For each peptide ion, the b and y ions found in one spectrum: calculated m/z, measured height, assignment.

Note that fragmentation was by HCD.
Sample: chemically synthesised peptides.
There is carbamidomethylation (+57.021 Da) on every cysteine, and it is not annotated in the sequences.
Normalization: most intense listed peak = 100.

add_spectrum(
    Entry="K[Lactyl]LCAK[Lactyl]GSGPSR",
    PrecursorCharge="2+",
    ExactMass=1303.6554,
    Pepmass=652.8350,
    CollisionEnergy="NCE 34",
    mass_to_charge=[175.1190,314.2074,359.2037,380.7010,416.2196,416.2252,503.2572,560.2787,760.3948,802.4128,831.4319,889.4448],
    y=[26,45,10,3,22,22,19,100,59,3,91,32],
    assignment=["y1","b2","y3","y7^2","y8^2","y4","y5","y6","y7","b6","y8","b7"]
)

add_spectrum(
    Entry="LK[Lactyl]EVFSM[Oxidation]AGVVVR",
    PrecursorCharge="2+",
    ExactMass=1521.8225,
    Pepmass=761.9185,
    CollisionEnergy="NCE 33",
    mass_to_charge=[175.1190,274.1874,314.2074,373.2558,443.2500,472.3242,529.3456,542.3184,600.3828,689.3868,747.4182,834.4502,981.5186,1080.5870,1209.6296],
    y=[26,11,100,17,86,4,19,11,19,2,12,45,69,40,64],
    assignment=["y1","y2","b2","y3","b3","y4","y5","b4","y6","b5","y7","y8","y9","y10","y11"]
)

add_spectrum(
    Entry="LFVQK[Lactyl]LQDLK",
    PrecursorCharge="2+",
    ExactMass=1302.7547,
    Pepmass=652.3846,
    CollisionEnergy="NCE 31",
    mass_to_charge=[147.1128,260.1969,261.1598,344.7050,360.2282,375.2238,401.2471,408.7449,472.7742,488.2867,503.2824,522.3084,579.3319,595.8426,616.3665,688.4028,801.4869,816.4825,929.5455,944.5411,1043.6095,1157.6565,1190.6780],
    y=[27,32,100,1,9,26,1,1,8,2,24,6,1,2,33,7,1,46,1,36,57,1,10],
    assignment=["y1","y2","b2","b5^2","b3","y3","b6^2","y6^2","y7^2","b4","y4","y8^2","b9^2","y9^2","y5","b5","b6","y6","b7","y7","y8","b9","y9"]
)

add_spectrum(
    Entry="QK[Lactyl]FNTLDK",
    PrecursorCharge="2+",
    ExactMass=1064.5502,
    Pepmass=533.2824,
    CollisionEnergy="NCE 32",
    mass_to_charge=[147.1128,262.1397,329.1819,346.1741,375.2238,460.2296,469.2531,476.2715,590.3144,691.3409,737.3828,804.4250,919.4520,937.4989],
    y=[74,70,19,3,18,3,3,36,46,3,100,1,4,4],
    assignment=["y1","y2","b2","b5^2","y3","b7^2","y7^2","y4","y5","b5","y6","b6","b7","y7"]
)

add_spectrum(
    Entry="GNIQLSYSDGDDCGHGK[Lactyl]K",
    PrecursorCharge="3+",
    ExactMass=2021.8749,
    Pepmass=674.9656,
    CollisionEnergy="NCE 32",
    mass_to_charge=[147.1128,172.0717,285.1557,347.2289,379.6843,404.2504,523.2220,541.3093,598.3307,805.8412,988.4153,1045.4368,1265.5281],
    y=[37,100,57,14,2,15,2,8,14,4,7,11,1],
    assignment=["y1","b2","b3","y2","y6^2","y3","y9^2","y4","y5","y14^2","y8","y9","b12"]
)

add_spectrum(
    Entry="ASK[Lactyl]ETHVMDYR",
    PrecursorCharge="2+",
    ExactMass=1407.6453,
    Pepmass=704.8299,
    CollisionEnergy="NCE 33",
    mass_to_charge=[159.0764,175.1190,338.1823,359.1925,410.6922,413.2087,453.2092,461.2160,488.2351,525.7373,584.2497,589.2828,625.7953,669.3113,683.3181,726.3417,820.3770,825.4101,921.4247,956.4506,1050.4673,1071.4775,1234.5409,1250.5834,1337.6155],
    y=[1,7,100,5,4,1,5,3,3,1,17,2,8,7,18,8,21,9,26,2,21,22,1,4,1],
    assignment=["b2","y1","y2","b3","y6^2","b7^2","y3","y7^2","b4","y8^2","y4","b5","y9^2","y10^2","y5","b6","y6","b7","y7","b8","y8","b9","b10","y9","y10"]
)

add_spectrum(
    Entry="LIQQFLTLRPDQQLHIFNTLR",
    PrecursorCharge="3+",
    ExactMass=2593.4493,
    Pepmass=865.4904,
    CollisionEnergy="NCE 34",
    mass_to_charge=[175.1190,227.1754,288.2030,355.2340,450.7561,650.3621,741.3966,763.4461,819.4471,875.9892,900.5050,926.5131,983.0551,1056.5892,1120.6185,1184.6478,1269.7062,1481.7859,1694.9589],
    y=[74,33,12,24,15,34,12,32,14,20,48,58,60,100,83,75,39,24,10],
    assignment=["y1","b2","y2","b3","y7^2","y5","y12^2","y6","y13^2","y14^2","y7","y15^2","y16^2","y17^2","y18^2","y19^2","y10","y12","b14"]
)

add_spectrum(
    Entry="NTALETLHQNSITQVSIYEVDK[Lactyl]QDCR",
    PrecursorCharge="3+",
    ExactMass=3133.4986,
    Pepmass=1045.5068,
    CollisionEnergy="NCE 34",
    mass_to_charge=[175.1190,216.0979,287.1350,400.2191,529.2617,605.2966,630.3093,712.3624,776.3917,880.4523,1008.5109,1209.5858,1322.6699,1423.7175,1551.7761],
    y=[55,100,49,23,9,22,10,19,9,35,23,45,52,10,13],
    assignment=["y1","b2","b3","b4","b5","b11^2","b6","b13^2","b14^2","b8","b9","b11","b12","b13","b14"]
)

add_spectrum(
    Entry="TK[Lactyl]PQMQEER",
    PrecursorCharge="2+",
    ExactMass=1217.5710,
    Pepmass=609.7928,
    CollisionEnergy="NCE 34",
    mass_to_charge=[175.1190,302.1711,304.1616,399.2238,410.6845,433.2041,459.2109,527.2824,559.2690,561.2627,692.3032,820.3618,917.4146],
    y=[5,13,4,1,1,1,15,1,1,3,10,6,100],
    assignment=["y1","b2","y2","b3","y6^2","y3","y7^2","b4","y8^2","y4","y5","y6","y7"]
)

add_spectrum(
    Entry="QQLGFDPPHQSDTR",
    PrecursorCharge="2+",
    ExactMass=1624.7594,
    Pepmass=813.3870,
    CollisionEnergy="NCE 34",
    mass_to_charge=[175.1190,257.1244,276.1666,370.2085,420.7016,469.2279,478.2256,606.2842,743.3431,840.3959,937.4486,1052.4756,1256.5654,1369.6495],
    y=[6,11,31,4,2,23,5,5,8,9,100,4,6,4],
    assignment=["y1","b2","y2","b3","y7^2","y8^2","y4","y5","y6","y7","y8","y9","y11","y12"]
)

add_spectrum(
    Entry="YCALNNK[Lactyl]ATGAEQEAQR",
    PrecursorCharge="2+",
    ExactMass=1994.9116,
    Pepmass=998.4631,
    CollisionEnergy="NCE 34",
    mass_to_charge=[175.1190,303.1775,374.2146,503.2572,631.3158,760.3584,831.3955,888.4170,916.9314,989.4647,1060.5018,1260.6179,1374.6608,1488.7037,1601.7878,1672.8250],
    y=[18,7,19,10,23,17,12,60,60,81,100,35,33,50,14,9],
    assignment=["y1","y2","y3","y4","y5","y6","y7","y8","y16^2","y9","y10","y11","y12","y13","y14","y15"]
)